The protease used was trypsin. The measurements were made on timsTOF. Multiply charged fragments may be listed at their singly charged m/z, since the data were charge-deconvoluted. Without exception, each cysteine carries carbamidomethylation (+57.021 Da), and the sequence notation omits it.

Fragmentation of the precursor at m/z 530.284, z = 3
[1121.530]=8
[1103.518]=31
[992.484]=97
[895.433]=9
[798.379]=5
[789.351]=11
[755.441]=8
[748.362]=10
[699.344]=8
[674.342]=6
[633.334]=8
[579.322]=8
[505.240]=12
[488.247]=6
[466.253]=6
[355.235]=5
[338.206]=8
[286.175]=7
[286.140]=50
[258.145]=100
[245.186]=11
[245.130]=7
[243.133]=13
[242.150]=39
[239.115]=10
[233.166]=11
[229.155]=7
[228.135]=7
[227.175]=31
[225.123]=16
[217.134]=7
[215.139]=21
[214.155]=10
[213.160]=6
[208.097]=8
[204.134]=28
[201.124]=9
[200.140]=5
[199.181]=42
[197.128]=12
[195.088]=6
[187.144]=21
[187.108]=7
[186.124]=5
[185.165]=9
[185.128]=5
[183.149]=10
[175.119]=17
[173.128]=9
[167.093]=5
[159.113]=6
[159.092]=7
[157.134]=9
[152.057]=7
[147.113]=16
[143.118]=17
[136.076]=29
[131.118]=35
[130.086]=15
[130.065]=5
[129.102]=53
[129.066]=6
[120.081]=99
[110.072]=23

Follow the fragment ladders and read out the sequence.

Precursor m/z 530.284 at 3+ works out to 1587.830 Da neutral mass.

Take water plus a proton (19.018) as the start and read the y series from the C-terminus:
y1 147.113: +128.095 = K
y2 204.134: +57.021 = G
y4 505.240: +301.106 = perhaps D + W (order unknown)
y5 633.334: +128.094 = K
y6 748.362: +115.028 = D
y7 895.433: +147.071 = F
y8 992.484: +97.051 = P
y9 1121.530: +129.046 = E
Final y -> MH+: 467.31 = an unresolved gap

In the b series, reading runs from the N-terminus and begins at a proton (1.007):
b2 242.150: +241.143 = perhaps L/I + Q (order unknown)
b3 355.235: +113.085 = L/I

Given the precursor mass, the b ion at 355.235 and the y ion at 1121.530 break bonds that are 113.08 apart: L/I

Partial sequence: (241.143 Da)LLEPFDK(301.106 Da)GK. Each L may be isoleucine.

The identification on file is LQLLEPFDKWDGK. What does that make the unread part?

LQ weighs 241.143, for the gap of 241.143.
WD weighs 301.106, for the gap of 301.106.
Peptide mass: 1587.830 Da (calculated).

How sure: 0.99
Fragment ions:
120.08: immonium F
992.48: y8
129.10: y1-H2O
242.15: b2
1103.52: y9-H2O
204.13: y2
225.12: b2-NH3
147.11: y1
130.09: y1-NH3
505.24: y4
789.35: int. PFDKWD
748.36: y6
214.16: a2
895.43: y7
633.33: y5
338.21: b3-NH3
1121.53: y9
159.09: immonium W
187.11: y2-NH3
488.25: int. PFDK
355.24: b3
186.12: y2-H2O